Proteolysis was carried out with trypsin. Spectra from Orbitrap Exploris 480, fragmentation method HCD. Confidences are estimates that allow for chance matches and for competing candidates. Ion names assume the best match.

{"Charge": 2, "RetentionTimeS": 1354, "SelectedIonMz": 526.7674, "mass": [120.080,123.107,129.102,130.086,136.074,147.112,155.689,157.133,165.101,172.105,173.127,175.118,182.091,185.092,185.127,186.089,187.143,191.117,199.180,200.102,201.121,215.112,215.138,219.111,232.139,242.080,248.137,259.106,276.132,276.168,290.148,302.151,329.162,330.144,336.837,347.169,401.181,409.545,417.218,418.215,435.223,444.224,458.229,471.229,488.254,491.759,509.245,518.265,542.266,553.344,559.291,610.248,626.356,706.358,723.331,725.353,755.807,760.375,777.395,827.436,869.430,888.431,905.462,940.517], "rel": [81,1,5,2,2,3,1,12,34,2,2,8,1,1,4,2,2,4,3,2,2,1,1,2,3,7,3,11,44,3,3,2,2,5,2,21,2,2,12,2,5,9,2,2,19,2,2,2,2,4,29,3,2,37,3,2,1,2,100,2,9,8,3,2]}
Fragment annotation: 175.118 = y1; 232.139 = y2; 417.218 = y4; 488.254 = y5; 559.291 = y6; 706.358 = y7; 777.395 = y8; 276.132 = b2; 347.169 = b3; 215.112 = y2-17; 471.229 = y5-17; 542.266 = y6-17; 760.375 = y8-17; 888.431 = y9-17; 259.106 = b2-17; 329.162 = b3-18; 330.144 = b3-17; 248.137 = a2; 172.105 = int QA-28; 191.117 = int AF-28; 200.102 = int QA; 219.111 = int AF; 290.148 = int AFA; 120.080 = imm. F
Hits: {"FQAFAAGQGR": "near certain"}
Elemental formula: C47H69N15O13 | Monoisotopic mass: 1051.5199 Da | Backbone bonds with an ion: 7 of 9 | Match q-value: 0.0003 | Neutral mass: 1051.520 Da